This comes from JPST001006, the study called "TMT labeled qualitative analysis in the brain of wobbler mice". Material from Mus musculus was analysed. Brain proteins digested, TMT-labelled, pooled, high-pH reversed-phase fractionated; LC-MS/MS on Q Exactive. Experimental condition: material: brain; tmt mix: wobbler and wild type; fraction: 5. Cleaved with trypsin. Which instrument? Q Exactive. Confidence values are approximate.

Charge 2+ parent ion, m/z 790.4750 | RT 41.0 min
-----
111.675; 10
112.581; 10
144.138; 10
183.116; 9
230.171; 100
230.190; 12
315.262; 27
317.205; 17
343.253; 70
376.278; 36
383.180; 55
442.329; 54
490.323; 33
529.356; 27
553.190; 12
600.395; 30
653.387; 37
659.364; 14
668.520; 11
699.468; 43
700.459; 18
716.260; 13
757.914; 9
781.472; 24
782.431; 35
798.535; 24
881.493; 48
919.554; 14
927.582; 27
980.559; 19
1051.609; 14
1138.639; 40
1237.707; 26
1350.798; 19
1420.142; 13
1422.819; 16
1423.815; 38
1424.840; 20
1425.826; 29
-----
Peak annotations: whole tag 230.17; b1 343.25; b2 442.33; y6 881.49; b5 699.47; y9 1138.64; y4 653.39; y1 376.28; y5 782.43; y3 490.32; b4 600.40; b7 927.58; b3 529.36; a1 315.26; y10 1237.71; parent-H2O^2+ 781.47; b6 798.54; y7 980.56; y8 1051.61
Sequence: [TMT6plex]-LVSAVVEYGGK[TMT6plex] 99%
Modified residues: a TMT 6/10/11-plex tag on the N-terminus and a TMT 6/10/11-plex tag on K11
Calculated mass: 1578.9387 Da
Protein match: Vacuolar protein sorting-associated protein 45 (Vps45, P97390)
Observed mass: 1578.935 Da